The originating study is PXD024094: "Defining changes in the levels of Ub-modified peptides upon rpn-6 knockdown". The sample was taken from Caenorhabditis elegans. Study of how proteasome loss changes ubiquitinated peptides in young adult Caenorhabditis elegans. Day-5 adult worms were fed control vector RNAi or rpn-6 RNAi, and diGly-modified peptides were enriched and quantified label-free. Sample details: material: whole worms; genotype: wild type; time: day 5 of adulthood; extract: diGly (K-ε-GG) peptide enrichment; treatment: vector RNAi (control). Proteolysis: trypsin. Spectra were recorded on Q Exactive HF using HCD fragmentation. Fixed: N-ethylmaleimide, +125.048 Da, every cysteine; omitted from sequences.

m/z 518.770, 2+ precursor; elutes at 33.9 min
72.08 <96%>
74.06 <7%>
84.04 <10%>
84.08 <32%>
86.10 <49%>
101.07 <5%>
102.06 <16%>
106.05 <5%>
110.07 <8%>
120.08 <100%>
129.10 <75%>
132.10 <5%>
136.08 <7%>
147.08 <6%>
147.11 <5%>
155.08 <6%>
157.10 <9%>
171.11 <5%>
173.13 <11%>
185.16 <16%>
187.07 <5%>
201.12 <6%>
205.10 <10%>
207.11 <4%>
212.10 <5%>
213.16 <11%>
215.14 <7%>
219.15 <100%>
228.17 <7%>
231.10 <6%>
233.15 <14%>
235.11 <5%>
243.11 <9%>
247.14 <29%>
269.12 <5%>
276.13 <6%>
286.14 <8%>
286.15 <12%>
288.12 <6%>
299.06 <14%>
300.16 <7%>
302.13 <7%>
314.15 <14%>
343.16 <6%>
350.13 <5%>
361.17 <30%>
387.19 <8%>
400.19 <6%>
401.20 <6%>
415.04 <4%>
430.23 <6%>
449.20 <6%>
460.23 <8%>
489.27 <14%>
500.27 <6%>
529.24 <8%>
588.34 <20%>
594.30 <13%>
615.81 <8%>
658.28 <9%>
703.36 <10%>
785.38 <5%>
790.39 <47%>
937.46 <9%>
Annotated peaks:
120.08 → imm F
219.15 → a2
72.08 → imm V
790.39 → y8
84.08 → imm K-NH3
361.17 → y4
247.14 → b2
588.34 → y6
489.27 → y5
703.36 → y7
937.46 → y9
460.23 → y9-H2O++
387.19 → y8-NH3++
228.17 → int. VK
302.13 → int. SDV
74.06 → imm T
343.16 → y4-H2O
430.23 → int. SDVK
155.08 → int. PG
449.20 → b4
106.05 → y1
350.13 → int. FSD
235.11 → int. FS
207.11 → int. FS-CO
Candidate sequences:
1) VFSDVKPGTS 99%
Modified residues: none; Chemical formula: C46H73N11O16; Monoisotopic mass: 1035.5237 Da; Intensity explained: 56%; Bond coverage: 7 of 9; From protein: Probable elongation factor 1-beta/1-delta 2 (eef-1B.2, Q9U2H9); Position in protein: 33-42; Species: Caenorhabditis elegans; Precursor neutral mass: 1035.525 Da